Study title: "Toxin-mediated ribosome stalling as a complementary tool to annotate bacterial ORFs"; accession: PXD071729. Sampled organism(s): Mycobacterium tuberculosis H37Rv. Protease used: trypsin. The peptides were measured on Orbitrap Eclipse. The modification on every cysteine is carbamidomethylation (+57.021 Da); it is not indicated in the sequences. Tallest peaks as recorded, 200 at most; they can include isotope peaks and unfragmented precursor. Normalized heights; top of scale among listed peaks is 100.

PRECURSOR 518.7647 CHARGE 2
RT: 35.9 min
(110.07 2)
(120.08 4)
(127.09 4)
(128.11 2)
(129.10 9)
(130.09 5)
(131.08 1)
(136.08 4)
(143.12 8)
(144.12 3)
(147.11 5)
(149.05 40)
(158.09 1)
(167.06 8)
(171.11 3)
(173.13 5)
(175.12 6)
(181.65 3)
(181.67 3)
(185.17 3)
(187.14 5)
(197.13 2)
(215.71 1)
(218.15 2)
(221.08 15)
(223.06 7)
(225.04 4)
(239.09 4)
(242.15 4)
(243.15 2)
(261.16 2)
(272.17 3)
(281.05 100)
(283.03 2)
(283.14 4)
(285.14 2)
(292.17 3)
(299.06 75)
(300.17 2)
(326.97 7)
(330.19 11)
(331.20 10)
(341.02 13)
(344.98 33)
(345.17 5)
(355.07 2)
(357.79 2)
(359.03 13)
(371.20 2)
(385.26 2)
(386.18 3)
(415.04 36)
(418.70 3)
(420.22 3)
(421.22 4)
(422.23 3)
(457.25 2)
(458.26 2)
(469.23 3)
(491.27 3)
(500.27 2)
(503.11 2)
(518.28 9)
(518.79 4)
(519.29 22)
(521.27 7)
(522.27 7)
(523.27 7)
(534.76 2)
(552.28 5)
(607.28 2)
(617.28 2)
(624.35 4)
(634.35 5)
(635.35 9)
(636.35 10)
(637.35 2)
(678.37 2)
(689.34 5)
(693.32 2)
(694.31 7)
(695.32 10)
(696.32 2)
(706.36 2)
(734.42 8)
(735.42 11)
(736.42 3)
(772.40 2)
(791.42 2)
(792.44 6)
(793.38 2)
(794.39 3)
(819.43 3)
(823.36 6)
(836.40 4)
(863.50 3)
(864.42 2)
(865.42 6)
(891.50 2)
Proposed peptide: VTFHYQNK, very likely
Modified residues: none | Formula: C48H69N13O13 | Theoretical neutral mass: 1035.5138 Da | Matched intensity: 9% | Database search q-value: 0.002 | From protein: Mce-family protein Mce1D (mce1D, O07416) | Location: 87-94 | Organism: Mycobacterium tuberculosis
Interpreted peaks:
110.07,imm H
120.08,imm F
129.10,y1-18
130.09,y1-17
136.08,imm Y
147.11,y1
173.13,a2
261.16,y2
345.17,y5^2+
371.20,y3-18
418.70,y6^2+
469.23,y7^2+
552.28,y4
689.34,y5
836.40,y6